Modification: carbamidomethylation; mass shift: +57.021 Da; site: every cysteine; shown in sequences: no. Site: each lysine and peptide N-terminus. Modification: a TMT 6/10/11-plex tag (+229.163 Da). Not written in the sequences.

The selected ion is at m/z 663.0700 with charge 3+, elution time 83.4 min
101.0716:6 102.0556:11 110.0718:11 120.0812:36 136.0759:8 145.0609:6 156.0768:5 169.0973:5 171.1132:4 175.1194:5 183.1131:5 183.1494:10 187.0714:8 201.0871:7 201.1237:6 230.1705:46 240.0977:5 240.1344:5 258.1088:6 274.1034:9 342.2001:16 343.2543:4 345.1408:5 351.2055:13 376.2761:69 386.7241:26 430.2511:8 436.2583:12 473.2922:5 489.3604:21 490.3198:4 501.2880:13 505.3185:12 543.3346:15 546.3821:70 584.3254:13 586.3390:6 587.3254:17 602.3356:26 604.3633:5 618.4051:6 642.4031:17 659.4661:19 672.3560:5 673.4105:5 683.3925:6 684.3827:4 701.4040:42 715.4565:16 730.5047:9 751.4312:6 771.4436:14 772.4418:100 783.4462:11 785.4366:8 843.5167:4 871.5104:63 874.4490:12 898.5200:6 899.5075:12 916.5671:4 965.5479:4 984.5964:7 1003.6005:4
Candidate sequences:
- DGVTVAVISGEALGIK (confidence 99%)
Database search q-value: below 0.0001
Measured neutral mass: 1986.188 Da
Order taken from the database: D1-V3, G10-E11
Peak labels: 102.0556 -> Imm-E, 145.0609 -> int. SG, 171.1132 -> int. VA, 183.1131 -> int. VT-H2O, 187.0714 -> int. GE, 201.0871 -> int. EA, 201.1237 -> int. VT, 230.1705 -> intact tag, 240.0977 -> int. GEA-H2O, 258.1088 -> int. GEA, 274.1034 -> int. SGE, 345.1408 -> int. SGEA, 376.2761 -> y_1, 473.2922 -> a_3, 489.3604 -> y_2, 501.2880 -> b_3, 546.3821 -> y_3, 584.3254 -> b_4-H2O, 602.3356 -> b_4, 659.4661 -> y_4, 673.4105 -> a_5, 683.3925 -> b_5-H2O, 701.4040 -> b_5, 730.5047 -> y_5, 772.4418 -> b_6, 843.5167 -> a_7, 871.5104 -> b_7, 916.5671 -> y_7, 984.5964 -> b_8, 1003.6005 -> y_8

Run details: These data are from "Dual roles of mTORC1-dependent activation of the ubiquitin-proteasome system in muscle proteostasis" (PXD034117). Sample organism: Mus musculus. Experimental condition: material: skeletal muscle. Proteolysis was carried out with trypsin. The instrument was Q Exactive HF.